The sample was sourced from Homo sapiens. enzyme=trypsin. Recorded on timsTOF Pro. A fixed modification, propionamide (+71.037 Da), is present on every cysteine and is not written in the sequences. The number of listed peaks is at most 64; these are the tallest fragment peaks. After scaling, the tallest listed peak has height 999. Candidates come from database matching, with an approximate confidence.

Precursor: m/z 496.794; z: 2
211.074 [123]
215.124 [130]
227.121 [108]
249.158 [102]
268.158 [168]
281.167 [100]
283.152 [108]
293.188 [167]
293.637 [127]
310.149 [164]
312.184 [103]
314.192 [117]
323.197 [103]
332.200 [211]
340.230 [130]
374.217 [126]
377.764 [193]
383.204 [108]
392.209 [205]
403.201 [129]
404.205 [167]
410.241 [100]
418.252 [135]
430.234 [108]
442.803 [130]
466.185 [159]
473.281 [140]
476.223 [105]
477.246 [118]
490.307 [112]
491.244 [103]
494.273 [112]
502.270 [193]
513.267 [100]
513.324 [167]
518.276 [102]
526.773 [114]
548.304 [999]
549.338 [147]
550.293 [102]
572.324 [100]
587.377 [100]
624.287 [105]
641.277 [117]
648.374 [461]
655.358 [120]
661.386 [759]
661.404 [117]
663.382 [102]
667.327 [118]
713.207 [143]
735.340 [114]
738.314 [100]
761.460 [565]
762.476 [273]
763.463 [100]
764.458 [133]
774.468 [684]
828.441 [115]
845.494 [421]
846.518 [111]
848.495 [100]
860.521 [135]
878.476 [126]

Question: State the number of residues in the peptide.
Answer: The peptide is 10 residues long.

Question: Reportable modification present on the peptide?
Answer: No modifications to list.

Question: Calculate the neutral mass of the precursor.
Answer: 991.573 Da, obtained as 2 × (m/z − 1.00728).

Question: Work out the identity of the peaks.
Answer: 392.209 y4, 548.304 y6 +GV, 661.386 y7 +L, 774.468 y8 +L, 845.494 y9 +A, 332.200 b3 +FAL, 473.281 y5-H2O, 314.192 b3-H2O

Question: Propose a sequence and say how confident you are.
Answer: FALLGVGTSK, 99%

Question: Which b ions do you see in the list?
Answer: b3.

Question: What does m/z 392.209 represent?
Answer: mz=392.209; ion=y4; description=the last 4 residues (GTSK), charge 1+